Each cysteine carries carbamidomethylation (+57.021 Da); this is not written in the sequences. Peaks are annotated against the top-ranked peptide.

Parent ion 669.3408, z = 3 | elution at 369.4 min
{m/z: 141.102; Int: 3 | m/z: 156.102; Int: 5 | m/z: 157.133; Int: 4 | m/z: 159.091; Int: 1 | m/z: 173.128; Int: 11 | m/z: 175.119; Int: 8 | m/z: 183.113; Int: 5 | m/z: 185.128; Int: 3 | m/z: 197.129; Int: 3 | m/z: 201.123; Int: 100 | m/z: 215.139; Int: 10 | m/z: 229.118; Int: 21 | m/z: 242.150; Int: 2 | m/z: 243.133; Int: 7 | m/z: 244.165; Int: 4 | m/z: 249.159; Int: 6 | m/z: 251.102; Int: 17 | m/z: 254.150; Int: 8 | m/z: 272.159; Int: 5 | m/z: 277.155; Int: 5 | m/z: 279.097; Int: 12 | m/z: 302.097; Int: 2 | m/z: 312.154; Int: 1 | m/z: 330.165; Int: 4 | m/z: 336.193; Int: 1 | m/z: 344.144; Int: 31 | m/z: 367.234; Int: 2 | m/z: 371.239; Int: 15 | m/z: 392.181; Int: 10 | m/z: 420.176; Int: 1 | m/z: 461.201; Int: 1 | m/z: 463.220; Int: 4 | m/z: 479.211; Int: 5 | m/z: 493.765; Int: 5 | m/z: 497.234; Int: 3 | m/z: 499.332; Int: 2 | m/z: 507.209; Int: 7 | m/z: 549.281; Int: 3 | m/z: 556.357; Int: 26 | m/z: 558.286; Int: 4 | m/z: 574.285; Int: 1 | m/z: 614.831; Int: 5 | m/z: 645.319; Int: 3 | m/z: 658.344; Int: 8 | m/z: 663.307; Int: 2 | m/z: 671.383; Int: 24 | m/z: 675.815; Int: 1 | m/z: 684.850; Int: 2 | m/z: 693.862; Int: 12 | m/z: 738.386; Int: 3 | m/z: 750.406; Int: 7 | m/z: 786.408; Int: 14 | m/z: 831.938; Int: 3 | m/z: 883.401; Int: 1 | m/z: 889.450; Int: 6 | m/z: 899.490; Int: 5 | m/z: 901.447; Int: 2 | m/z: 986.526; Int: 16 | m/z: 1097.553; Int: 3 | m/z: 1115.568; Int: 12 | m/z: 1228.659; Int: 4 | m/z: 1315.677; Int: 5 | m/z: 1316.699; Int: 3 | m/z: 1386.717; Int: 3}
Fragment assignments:
175.119: y(1) +R
371.239: y(3) +PV
499.332: y(4) +K
556.357: y(5) +G
671.383: y(6) +N(deam)
336.193: y(6)++
786.408: y(7) +D
899.490: y(8) +L
986.526: y(9) +S
493.765: y(9)++
1115.568: y(10) +E
558.286: y(10)++
1228.659: y(11) +L
614.831: y(11)++
1315.677: y(12) +S
658.344: y(12)++
1386.717: y(13) +A
693.862: y(13)++
750.406: y(14)++ +L
831.938: y(15)++ +Y
889.450: y(16)++ +D
229.118: b(2) +DI
344.144: b(3) +D
507.209: b(4) +Y
1097.553: y(10)-H2O
549.281: y(10)-H2O++
684.850: y(13)-H2O++
201.123: a(2)
479.211: a(4)
157.133: internal LA-CO
185.128: internal LA
197.129: internal PV
215.139: internal LE-CO
243.133: internal LE
249.159: internal YL-CO
251.102: internal DY-CO
254.150: internal LAS-H2O
272.159: internal LAS
277.155: internal YL
279.097: internal DY
312.154: internal SLE-H2O
330.165: internal SLE
392.181: internal IDY
463.220: internal DYLA
Rank 1: DIDYLASLESLDN(deam)GKPVR
Estimated probability: 99%
Elemental formula: C87H140N22O32; Theoretical neutral mass: 2005.0004 Da; Bond coverage: 15 of 17; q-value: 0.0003; Source protein: Aldehyde dehydrogenase domain-containing protein (TRIADDRAFT_37388, B3RSM8); Residues: 92-109; Neutral mass: 2005.001 Da

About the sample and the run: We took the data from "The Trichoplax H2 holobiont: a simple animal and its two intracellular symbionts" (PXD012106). The sample is from Trichoplax sp. H2. Sample details: material: whole animals. Peptides were produced with trypsin as the protease. Instrument = Q Exactive; fragmentation = HCD.